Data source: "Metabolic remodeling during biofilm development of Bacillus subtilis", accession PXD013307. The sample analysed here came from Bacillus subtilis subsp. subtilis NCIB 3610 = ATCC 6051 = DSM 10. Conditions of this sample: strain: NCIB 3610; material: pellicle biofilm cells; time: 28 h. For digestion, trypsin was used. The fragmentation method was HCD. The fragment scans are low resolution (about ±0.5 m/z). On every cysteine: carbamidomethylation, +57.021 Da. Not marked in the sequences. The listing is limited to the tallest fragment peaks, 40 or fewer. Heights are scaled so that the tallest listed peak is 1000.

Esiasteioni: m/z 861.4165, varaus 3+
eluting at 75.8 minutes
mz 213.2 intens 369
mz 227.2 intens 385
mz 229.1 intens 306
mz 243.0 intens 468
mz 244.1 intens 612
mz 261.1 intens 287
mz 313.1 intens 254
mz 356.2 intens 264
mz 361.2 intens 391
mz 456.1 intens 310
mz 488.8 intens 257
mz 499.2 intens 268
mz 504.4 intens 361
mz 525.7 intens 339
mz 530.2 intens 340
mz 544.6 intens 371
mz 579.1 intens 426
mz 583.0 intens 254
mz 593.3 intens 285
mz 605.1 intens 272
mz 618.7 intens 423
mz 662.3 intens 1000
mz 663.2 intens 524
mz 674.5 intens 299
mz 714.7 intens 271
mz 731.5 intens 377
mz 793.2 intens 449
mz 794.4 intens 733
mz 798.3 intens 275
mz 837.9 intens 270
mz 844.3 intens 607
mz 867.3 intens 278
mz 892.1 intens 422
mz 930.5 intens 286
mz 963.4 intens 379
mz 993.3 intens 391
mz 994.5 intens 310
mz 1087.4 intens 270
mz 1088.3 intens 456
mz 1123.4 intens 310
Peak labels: 361.2 is y3 +SVR, 605.1 is y5 +ML, 662.3 is y6 +G, 793.2 is y7 +M, 993.3 is y9 +TV, 618.7 is y11^2 +LE, 227.2 is b4^2, 1087.4 is b9, 544.6 is b9^2, 674.5 is b11^2 or y12^2, 663.2 is y6+i, 994.5 is y9+i
Call: HVESFDNEEFLLETVMGMLSVR
Confidence: 90%
Chemical formula: C113H176N28O37S2
Calculated monoisotopic mass: 2581.2193 Da
Mass error: +3.3 ppm
Explained intensity: 34%
Bond coverage: 8 of 21
Protein: Spore protein YabP (yabP, P37558)
Protein positions: 34-55
Organism: Bacillus subtilis
Neutral mass: 2581.228 Da